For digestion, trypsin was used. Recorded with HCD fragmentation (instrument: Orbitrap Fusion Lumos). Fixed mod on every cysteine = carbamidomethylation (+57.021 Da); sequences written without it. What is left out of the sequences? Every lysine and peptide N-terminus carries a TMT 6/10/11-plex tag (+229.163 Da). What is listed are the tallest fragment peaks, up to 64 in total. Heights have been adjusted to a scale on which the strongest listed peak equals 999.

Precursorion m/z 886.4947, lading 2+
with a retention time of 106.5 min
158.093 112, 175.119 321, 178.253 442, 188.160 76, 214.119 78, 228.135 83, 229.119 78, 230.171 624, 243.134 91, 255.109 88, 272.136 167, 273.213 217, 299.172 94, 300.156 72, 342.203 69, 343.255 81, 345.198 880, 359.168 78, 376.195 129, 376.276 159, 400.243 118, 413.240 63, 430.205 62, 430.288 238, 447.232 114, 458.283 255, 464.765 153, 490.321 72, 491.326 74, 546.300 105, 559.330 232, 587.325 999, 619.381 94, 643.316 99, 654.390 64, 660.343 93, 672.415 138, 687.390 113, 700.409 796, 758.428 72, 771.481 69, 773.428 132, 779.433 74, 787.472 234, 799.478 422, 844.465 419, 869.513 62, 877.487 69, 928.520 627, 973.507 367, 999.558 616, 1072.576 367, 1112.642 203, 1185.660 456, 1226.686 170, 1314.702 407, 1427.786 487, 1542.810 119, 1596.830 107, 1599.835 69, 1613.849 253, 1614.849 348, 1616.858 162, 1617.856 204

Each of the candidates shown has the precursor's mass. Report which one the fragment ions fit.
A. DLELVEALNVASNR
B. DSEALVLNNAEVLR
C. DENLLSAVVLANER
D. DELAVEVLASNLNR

Choice A (DLELVEALNVASNR). Count the b and y ions that match: 21 for A, 6 for B, 3 for C and 5 for D.

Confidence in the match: 99%
Peak assignments:
  158.093 y1-NH3
  175.119 y1
  214.119 internal NV
  228.135 internal LN
  229.119 internal VE
  230.171 intact tag
  243.134 internal LE
  272.136 y2-NH3
  299.172 internal ALN
  300.156 internal VEA
  342.203 internal ELV
  345.198 b1
  359.168 y3-NH3
  376.195 y3
  413.240 internal LVEA
  430.205 y4-NH3
  430.288 a2
  447.232 y4
  458.283 b2
  546.300 y5
  559.330 a3
  587.325 b3
  643.316 y6-NH3
  660.343 y6
  672.415 a4
  700.409 b4
  771.481 a5
  773.428 y7
  799.478 b5
  844.465 y8
  877.487 p-H2O(2+)
  928.520 b6
  973.507 y9
  999.558 b7
  1072.576 y10
  1112.642 b8
  1185.660 y11
  1226.686 b9
  1314.702 y12
  1427.786 y13